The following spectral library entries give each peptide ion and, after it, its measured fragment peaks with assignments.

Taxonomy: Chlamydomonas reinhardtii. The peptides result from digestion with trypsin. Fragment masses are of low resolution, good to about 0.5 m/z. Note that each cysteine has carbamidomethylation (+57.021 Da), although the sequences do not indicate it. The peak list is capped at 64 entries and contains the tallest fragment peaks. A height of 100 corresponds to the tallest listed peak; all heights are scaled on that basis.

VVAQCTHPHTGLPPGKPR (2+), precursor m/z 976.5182
554.44; 10 "y5"
634.40; 9 "y6-NH3"
651.43; 100 "y6"
652.38; 31 "y6 M+1"
697.34; 12
768.46; 18 "a7"
770.47; 9
778.33; 23
796.46; 27 "b7"
797.46; 13 "b7 M+1"
821.68; 28 "y8"
834.31; 8
868.98; 12
877.70; 22 "y16 2+"
884.65; 49
898.83; 8
899.84; 10
912.92; 11
921.93; 10
922.79; 51 "y9"
923.76; 93
924.52; 61
927.08; 13 "y17 2+"
928.33; 13
929.67; 9
931.49; 13
932.51; 9
937.09; 12
945.33; 24
946.28; 17
947.18; 10
948.32; 16
951.57; 13
953.84; 13
955.04; 17
956.17; 20
958.23; 25
959.36; 30
961.31; 12
962.28; 8
963.52; 11
967.99; 19
1030.30; 11
1031.53; 9
1059.79; 10 "y10"
1099.01; 9
1108.11; 9
1131.56; 10 "b10"
1139.85; 11
1156.74; 94 "y11"
1157.77; 89
1158.72; 14
1189.00; 8
1220.06; 8
1233.93; 8
1274.96; 8
1293.85; 10 "y12"
1294.86; 14
1301.74; 73 "b12"
1302.66; 54 "b12 M+1"
1303.79; 14
1394.93; 8 "y13"
1395.98; 10
1682.92; 8 "y15"
Match probability: 0.99

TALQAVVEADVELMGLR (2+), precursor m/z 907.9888
345.24; 32 "y3"
467.37; 10 "b5-H2O"
476.28; 33 "y4"
485.39; 13 "b5"
566.40; 11 "b6-H2O"
574.86; 26
584.38; 37 "b6"
585.46; 14 "b6 M+1"
589.37; 39 "y5"
590.35; 16 "y5 M+1"
683.42; 29 "b7"
684.39; 14 "b7 M+1"
691.19; 14
718.49; 46 "y6"
719.46; 15 "y6 M+1"
743.62; 14
770.75; 9
794.47; 11 "b8-H2O"
812.57; 21 "b8"
813.51; 17
817.54; 22 "y7"
818.58; 12 "y7 M+1"
821.86; 10
855.34; 10
865.70; 12
866.81; 10
882.53; 10
883.60; 35 "b9"
884.51; 13 "b9 M+1"
889.79; 23
890.66; 76
893.84; 10
896.27; 14
932.58; 63 "y8"
933.58; 33 "y8 M+1"
982.60; 18
984.85; 10
998.64; 19 "b10"
1003.61; 58 "y9"
1004.60; 30 "y9 M+1"
1005.67; 17
1079.81; 11
1097.69; 21 "b11"
1098.74; 18 "b11 M+1"
1132.68; 96 "y10"
1133.67; 69 "y10 M+1"
1134.70; 19
1226.73; 18 "b12"
1227.75; 15 "b12 M+1"
1231.80; 100 "y11"
1232.78; 89 "y11 M+1"
1233.65; 26
1330.78; 27 "y12"
1331.76; 29
1332.81; 11
1339.78; 20 "b13"
1340.87; 15 "b13 M+1"
1401.87; 15 "y13"
1402.94; 20
1470.84; 29 "b14"
1471.88; 22 "b14 M+1"
1472.93; 10
1640.95; 9 "b16"
1642.07; 10 "b16 M+1"
Match probability: 0.99

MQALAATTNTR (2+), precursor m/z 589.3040
227.12; 7
244.22; 9
260.05; 20 "b2"
330.10; 5
331.09; 29 "b3"
332.11; 5
390.20; 8 "y3"
395.19; 6
416.07; 8
431.35; 9
438.03; 5
444.20; 21 "b4"
472.20; 12
483.63; 15
486.99; 10
488.77; 5
491.23; 17 "y4"
509.80; 8
515.25; 29 "b5"
516.20; 7 "b5 M+1"
523.51; 11
530.23; 5
532.38; 5
535.70; 12
536.37; 6
537.94; 8
539.96; 8
540.95; 7
556.28; 8
557.29; 5
558.43; 6
567.11; 7
568.11; 9
569.12; 15
570.45; 7
571.41; 35
572.20; 8
574.52; 15
577.21; 7
579.54; 69
580.39; 100 "precursor-H2O 2+"
581.26; 22
636.38; 5
645.29; 7 "y6-H2O"
656.24; 7
663.33; 51 "y6"
664.38; 13 "y6 M+1"
669.23; 5 "b7-H2O"
687.40; 10 "b7"
707.34; 21
710.43; 5
734.36; 53 "y7"
735.39; 18 "y7 M+1"
784.37; 11
792.24; 7
793.11; 6
822.56; 7
836.38; 9
847.39; 20 "y8"
848.36; 10 "y8 M+1"
918.48; 44 "y9"
919.42; 24 "y9 M+1"
935.48; 18
1004.50; 10
Match probability: 0.99

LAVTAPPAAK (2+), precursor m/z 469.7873
185.02; 13 "b2"
239.21; 7
284.18; 9 "b3"
355.02; 6
357.07; 5
367.26; 6 "b4-H2O"
377.64; 27
378.30; 12
385.18; 7 "b4"
392.11; 6
403.10; 8
405.40; 9
409.32; 7
412.37; 68
413.43; 6
421.86; 6
428.22; 6 "a5"
431.34; 7
433.14; 6
434.31; 6
437.48; 20
438.25; 9
439.30; 8
442.81; 18
443.65; 5
446.88; 9
448.09; 15
448.89; 17
449.79; 5
451.23; 19
452.29; 36
453.33; 9
455.29; 6
456.27; 37 "b5"
457.47; 24
458.42; 33
459.39; 8
460.46; 100 "precursor-H2O 2+"
461.20; 56
462.10; 6
463.02; 29
463.74; 7
483.19; 29 "y5"
484.15; 8 "y5 M+1"
503.87; 12
554.31; 16 "y6"
555.26; 6 "y6 M+1"
587.70; 17
588.55; 8
603.07; 8
603.93; 5
613.33; 30
614.33; 12
624.36; 6
637.39; 7 "y7-H2O"
640.36; 5
650.01; 5
655.35; 27 "y7"
656.32; 8 "y7 M+1"
698.36; 16
699.34; 34
700.32; 11
754.39; 22 "y8"
755.35; 6 "y8 M+1"
Match probability: 0.99